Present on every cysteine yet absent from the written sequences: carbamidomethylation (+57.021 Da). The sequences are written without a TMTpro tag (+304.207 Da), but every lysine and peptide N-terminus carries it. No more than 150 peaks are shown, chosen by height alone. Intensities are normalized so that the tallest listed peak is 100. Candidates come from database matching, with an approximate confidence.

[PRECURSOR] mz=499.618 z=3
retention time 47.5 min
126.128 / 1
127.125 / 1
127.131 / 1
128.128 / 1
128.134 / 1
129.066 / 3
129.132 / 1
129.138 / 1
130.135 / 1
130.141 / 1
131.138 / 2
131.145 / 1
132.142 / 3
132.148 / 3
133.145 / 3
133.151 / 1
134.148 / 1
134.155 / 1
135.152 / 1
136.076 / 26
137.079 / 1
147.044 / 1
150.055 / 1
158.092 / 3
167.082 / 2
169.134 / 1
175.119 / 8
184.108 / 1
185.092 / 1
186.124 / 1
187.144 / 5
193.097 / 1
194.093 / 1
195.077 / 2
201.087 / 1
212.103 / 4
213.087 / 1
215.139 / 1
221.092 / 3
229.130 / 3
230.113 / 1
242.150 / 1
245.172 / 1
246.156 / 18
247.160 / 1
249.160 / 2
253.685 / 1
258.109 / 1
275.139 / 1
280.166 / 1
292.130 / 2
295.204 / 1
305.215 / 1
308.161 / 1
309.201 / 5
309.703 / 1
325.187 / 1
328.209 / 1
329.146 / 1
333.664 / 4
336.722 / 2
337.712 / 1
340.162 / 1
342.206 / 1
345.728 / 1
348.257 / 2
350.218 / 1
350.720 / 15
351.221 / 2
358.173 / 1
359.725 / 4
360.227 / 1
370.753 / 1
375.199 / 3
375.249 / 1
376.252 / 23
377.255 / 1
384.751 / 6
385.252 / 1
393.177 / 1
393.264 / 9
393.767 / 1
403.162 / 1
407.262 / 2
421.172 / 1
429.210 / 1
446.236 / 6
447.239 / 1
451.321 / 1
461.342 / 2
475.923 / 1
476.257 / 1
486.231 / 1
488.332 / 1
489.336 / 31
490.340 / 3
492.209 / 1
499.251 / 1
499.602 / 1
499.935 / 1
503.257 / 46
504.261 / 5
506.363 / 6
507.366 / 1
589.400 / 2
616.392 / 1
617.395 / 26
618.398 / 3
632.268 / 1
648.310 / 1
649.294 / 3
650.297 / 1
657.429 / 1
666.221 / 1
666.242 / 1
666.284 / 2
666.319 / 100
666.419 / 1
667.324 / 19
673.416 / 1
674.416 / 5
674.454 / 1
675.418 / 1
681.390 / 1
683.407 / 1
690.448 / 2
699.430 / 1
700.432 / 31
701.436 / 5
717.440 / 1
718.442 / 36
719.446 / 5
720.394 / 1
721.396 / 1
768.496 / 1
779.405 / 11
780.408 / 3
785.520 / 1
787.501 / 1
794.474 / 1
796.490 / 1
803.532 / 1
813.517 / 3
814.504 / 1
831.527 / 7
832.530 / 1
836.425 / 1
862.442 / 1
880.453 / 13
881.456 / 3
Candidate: ALQTIYGAEAR, probability 0.99
PTMs: only the fixed ones
Formula: C60[13C]7H110N16[15N]2O20
Calculated monoisotopic mass: 1495.8319 Da
Bonds covered: 10 of 10
From protein: Succinate dehydrogenase [ubiquinone] flavoprotein subunit, mitochondrial (Sdha, Q8K2B3)
Location: 575-585
Species: Mus musculus
Order taken from the database: none
Peak labels: {"126.128": "reporter", "127.125": "reporter", "127.131": "reporter", "128.128": "reporter", "128.134": "reporter", "129.066": "internal GA", "129.132": "reporter", "129.138": "reporter", "130.135": "reporter", "130.141": "reporter", "131.138": "reporter", "131.145": "reporter", "132.142": "reporter", "132.148": "reporter", "133.145": "reporter", "133.151": "reporter", "134.148": "reporter", "134.155": "reporter", "135.152": "reporter", "136.076": "immonium Y", "137.079": "immonium Y isotope", "158.092": "y1-NH3", "175.119": "y1", "187.144": "internal TI-CO", "193.097": "internal YG-CO", "201.087": "internal AE", "212.103": "internal QT-H2O", "215.139": "internal TI", "221.092": "internal YG", "229.130": "y2-NH3", "230.113": "internal QT", "242.150": "internal LQ", "246.156": "y2", "247.160": "y2 isotope", "258.109": "internal GAE", "292.130": "internal YGA", "305.215": "intact tag", "329.146": "internal GAEA", "333.664": "y6^2+", "348.257": "a1", "358.173": "y3-NH3", "375.199": "y3", "376.252": "b1", "377.255": "b1 isotope", "421.172": "internal YGAE", "429.210": "y4-NH3", "446.236": "y4", "447.239": "y4 isotope", "461.342": "a2", "486.231": "y5-NH3", "489.336": "b2", "490.340": "b2 isotope", "503.257": "y5", "504.261": "y5 isotope", "589.400": "a3", "617.395": "b3", "618.398": "b3 isotope", "648.310": "y6-H2O", "649.294": "y6-NH3", "650.297": "y6-NH3 isotope", "666.319": "y6", "667.324": "y6 isotope", "690.448": "a4", "700.432": "b4-H2O", "701.436": "b4-H2O isotope", "718.442": "b4", "719.446": "b4 isotope", "779.405": "y7", "780.408": "y7 isotope", "803.532": "a5", "813.517": "b5-H2O", "814.504": "b5-NH3", "831.527": "b5", "832.530": "b5 isotope", "862.442": "y8-H2O", "880.453": "y8", "881.456": "y8 isotope"}

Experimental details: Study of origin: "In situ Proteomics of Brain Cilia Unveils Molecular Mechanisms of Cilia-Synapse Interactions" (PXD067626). The sample is from Mus musculus. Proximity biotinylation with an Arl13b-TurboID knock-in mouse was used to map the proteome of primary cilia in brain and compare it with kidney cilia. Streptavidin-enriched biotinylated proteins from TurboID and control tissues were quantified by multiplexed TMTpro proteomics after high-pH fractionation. Conditions of this sample: extract: streptavidin-enriched biotinylated proteins; fraction: fraction 5. Protease for the digest: trypsin. For these spectra the fragmentation method was HCD.